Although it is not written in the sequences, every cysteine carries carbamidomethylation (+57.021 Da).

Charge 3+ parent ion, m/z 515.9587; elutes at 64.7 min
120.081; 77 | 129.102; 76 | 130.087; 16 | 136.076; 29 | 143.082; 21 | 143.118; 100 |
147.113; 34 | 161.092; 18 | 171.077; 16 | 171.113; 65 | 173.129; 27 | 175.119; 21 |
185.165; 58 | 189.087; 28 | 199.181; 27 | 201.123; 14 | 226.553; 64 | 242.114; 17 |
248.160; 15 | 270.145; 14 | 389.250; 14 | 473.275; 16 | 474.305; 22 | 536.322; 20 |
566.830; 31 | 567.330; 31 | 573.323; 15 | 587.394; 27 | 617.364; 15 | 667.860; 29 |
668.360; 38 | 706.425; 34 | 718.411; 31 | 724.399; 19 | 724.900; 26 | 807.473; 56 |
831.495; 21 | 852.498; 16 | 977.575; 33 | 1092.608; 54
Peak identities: y1 +R at 175.12, y5 at 573.32, a2 at 201.12
Call: VEHLPVGIQIMGPR - 0.60

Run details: Taxonomy: Fervidobacterium pennivorans DSM 9078. The sample: strain: DSM 9078; genome: CP003260. The protein sample was treated with trypsin for digestion. Instrument used: Orbitrap Exploris 480.